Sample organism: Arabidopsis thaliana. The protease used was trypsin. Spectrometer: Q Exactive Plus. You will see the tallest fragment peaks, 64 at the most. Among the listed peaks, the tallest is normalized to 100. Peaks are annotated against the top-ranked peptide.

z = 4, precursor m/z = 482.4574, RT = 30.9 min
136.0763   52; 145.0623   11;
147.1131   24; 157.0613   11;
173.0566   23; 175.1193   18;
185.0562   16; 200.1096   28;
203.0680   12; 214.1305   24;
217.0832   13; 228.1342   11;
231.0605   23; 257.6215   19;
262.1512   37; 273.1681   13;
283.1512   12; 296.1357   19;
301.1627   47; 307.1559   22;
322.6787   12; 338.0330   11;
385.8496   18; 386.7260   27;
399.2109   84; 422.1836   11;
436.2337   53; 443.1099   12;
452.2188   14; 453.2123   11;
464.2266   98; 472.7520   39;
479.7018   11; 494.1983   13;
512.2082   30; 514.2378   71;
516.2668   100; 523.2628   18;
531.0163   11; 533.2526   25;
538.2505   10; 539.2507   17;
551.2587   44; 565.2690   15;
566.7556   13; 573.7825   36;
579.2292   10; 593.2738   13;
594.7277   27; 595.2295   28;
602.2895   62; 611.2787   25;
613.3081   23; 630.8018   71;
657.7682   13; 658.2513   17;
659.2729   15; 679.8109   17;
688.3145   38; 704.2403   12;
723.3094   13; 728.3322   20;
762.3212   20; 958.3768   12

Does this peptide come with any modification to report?
No, there is none to report.

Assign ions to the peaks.
| m/z | ion |
|---|---|
| 175.1193 | y1 |
| 200.1096 | y3^2+ |
| 257.6215 | y4^2+ |
| 262.1512 | y2 |
| 296.1357 | b3 |
| 307.1559 | y5^2+ |
| 399.2109 | y3 |
| 422.1836 | y7^2+ |
| 453.2123 | HSEV internal |
| 479.7018 | y8^2+ |
| 494.1983 | b5-18 |
| 512.2082 | b5 |
| 514.2378 | y4 |
| 593.2738 | b6-18 |
| 594.7277 | y10^2+ |
| 595.2295 | y10^2+ isotope |
| 611.2787 | b6 |
| 613.3081 | y5 |
| 657.7682 | b12^2+ |
| 728.3322 | y6 |
| 958.3768 | y8 |

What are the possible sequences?
TGHSEVKDDDDDVDHSR
Probability: 99%

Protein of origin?
S-adenosyl-L-methionine-dependent methyltransferases superfamily protein (At3g21950, A0A1I9LSP4), residues 322 to 338 (other genes whose proteins hold it: 1).

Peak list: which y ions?
y1, y2, y3, y4, y5, y6, y7, y8 and y10.

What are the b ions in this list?
b3, b5, b6 and b12.

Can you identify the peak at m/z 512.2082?
The peak at m/z 512.2082 belongs to b5, i.e. the first 5 residues (TGHSE), charge 1+.